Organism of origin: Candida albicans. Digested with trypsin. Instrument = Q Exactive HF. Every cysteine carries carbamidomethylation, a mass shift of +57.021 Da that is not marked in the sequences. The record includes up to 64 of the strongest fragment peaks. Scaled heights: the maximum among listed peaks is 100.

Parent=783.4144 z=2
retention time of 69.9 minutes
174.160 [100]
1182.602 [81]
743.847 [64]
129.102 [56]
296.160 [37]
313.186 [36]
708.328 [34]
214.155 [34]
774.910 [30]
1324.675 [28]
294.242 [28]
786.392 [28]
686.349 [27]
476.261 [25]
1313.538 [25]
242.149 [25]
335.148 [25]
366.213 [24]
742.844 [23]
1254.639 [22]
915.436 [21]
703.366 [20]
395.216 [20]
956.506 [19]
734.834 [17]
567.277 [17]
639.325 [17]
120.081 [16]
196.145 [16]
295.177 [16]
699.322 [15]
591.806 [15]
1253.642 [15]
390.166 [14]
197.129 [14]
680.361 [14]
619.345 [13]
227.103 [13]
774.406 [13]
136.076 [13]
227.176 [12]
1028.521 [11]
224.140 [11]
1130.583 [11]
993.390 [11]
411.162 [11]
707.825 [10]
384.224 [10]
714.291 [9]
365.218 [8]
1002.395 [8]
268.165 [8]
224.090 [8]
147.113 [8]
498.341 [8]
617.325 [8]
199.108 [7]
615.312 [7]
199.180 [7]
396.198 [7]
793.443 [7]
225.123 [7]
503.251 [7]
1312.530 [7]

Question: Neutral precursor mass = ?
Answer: Mass (neutral) 1564.814 Da, computed as (m/z − 1.00728) × 2.

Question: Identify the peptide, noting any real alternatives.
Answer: QLAAPEYLISDFAK
Reliability: 99%

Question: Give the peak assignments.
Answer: {"immonium F": 120.081, "y1-H2O": 129.102, "immonium Y": 136.076, "y1": 147.113, "a2": 214.155, "b2-H2O": 224.140, "b2-NH3": 225.123, "b2": 242.149, "b3-H2O": 295.177, "b3-NH3": 296.160, "b3": 313.186, "y3": 365.218, "b4-H2O": 366.213, "b4": 384.224, "internal-PEY": 390.166, "internal-PEYL": 503.251, "y5": 567.277, "y10 2+": 591.806, "y6": 680.361, "internal-PEYLIS": 703.366, "p-H2O 2+": 774.406, "y7": 793.443, "y8": 956.506, "y10": 1182.602, "y11": 1253.642, "y11 iso1": 1254.639, "y12": 1324.675}
Further peaks fit a co-eluting peptide: DQYKDDDRDFEVGCDGSVIEFYPGFR/4 at m/z 783.09, with y4 476.261, y5 639.325, y6 786.392, y7 915.436, y8 1028.521